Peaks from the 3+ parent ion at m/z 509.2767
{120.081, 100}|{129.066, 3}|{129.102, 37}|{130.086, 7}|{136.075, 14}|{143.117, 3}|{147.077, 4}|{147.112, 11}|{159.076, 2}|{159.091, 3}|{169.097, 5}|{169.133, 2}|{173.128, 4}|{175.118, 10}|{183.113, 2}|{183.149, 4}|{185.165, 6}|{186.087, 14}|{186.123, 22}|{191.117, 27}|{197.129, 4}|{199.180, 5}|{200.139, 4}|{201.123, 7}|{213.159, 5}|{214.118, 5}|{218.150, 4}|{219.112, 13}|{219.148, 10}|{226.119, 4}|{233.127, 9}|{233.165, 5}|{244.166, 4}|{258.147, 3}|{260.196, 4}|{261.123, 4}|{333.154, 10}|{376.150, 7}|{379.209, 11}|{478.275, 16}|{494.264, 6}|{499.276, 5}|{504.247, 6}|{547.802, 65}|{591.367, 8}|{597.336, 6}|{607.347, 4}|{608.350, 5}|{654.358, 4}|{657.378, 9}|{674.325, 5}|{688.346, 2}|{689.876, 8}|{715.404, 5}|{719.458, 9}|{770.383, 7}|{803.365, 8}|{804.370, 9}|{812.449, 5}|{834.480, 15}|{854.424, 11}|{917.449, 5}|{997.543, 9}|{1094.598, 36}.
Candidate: FANVPYDKIVGFR
Confidence in the match: high
Modifications: none
Calculated monoisotopic mass: 1524.8089 Da
Bonds covered: 10 of 12
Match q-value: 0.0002
Residues the ladder does not order: K8-I9, G11-F12
Annotation:
- 120.081: F immonium
- 136.075: Y immonium
- 169.133: int VP-CO
- 175.118: y1
- 185.165: int IV-CO
- 186.087: int AN
- 186.123: int NV-CO
- 191.117: a2
- 197.129: int VP
- 213.159: int IV
- 214.118: int NV
- 219.112: b2
- 233.127: int PY-CO
- 261.123: int PY
- 333.154: b3
- 376.150: int PYD
- 379.209: y3
- 478.275: y4
- 499.276: y8²⁺
- 504.247: int PYDK
- 547.802: y9²⁺
- 597.336: y10²⁺
- 654.358: y11²⁺
- 674.325: b6-H2O
- 689.876: y12²⁺
- 719.458: y6
- 834.480: y7
- 917.449: b8-H2O
- 997.543: y8
- 1094.598: y9

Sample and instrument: Protein cleavage by trypsin. Fragmentation = HCD.